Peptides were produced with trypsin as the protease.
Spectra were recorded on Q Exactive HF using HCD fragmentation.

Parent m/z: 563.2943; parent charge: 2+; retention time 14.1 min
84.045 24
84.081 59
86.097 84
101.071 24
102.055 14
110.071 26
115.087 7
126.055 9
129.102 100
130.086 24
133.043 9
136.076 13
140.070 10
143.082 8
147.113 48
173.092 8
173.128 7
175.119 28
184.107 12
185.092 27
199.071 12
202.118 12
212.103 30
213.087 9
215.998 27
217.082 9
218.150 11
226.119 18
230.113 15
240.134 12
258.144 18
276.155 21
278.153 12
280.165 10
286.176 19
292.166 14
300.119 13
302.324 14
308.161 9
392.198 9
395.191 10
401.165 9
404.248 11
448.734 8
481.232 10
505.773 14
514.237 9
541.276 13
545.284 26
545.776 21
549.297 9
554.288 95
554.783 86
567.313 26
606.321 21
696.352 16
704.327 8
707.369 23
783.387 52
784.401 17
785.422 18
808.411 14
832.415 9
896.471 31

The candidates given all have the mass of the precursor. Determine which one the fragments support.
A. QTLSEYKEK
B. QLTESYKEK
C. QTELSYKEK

A
How many b and y ions match? 10 for A, 6 for B and 7 for C.

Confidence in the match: near certain
Fragment matches: 84.045 imm(E-18); 84.081 imm(K-17); 86.097 imm(L/I); 101.071 a1; 102.055 imm(E); 129.102 y1-18; 130.086 y1-17; 136.076 imm(Y); 147.113 y1; 199.071 int(SE-18); 202.118 a2; 212.103 b2-18; 213.087 b2-17; 217.082 int(SE); 230.113 b2; 258.144 y2-18; 276.155 y2; 292.166 int(YK); 392.198 y6^2; 404.248 y3; 448.734 y7^2; 481.232 b8-18^2; 549.297 y4-18; 554.288 p-18^2; 554.783 p-17^2; 567.313 y4; 696.352 y5; 704.327 b6-18; 783.387 y6; 832.415 b7-18; 896.471 y7